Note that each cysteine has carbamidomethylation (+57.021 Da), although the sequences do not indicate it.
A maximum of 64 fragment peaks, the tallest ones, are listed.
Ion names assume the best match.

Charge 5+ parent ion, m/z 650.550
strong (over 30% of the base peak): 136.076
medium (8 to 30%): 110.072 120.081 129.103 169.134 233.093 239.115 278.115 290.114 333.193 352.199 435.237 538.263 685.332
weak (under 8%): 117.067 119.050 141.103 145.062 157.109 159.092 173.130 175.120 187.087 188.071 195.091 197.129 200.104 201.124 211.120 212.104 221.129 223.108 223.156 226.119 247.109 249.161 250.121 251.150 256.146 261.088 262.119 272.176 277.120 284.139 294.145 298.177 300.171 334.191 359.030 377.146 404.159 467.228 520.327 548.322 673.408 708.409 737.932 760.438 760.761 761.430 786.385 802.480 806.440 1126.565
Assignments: imm(H) (110.07) | a2 (117.07) | imm(Y) (136.08) | b2 (145.06) | y1-H2O (157.11) | y1 (175.12) | b3-H2O (290.11) | internal-PVT (298.18) | internal-THI-H2O (334.19) | internal-THI (352.20) | b4-H2O (404.16) | internal-PVTH (435.24) | internal-PVTHI (548.32) | y11++ (673.41) | y12++ (737.93) | y19+++ (760.76)
Match: GSYNPVTHIYTAQDVKEVIEYARLRGIR
Match probability: 60%
Close rivals: none close

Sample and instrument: The sample material stems from Homo sapiens. Peptides were produced with trypsin as the protease. Peptide fragmentation: HCD.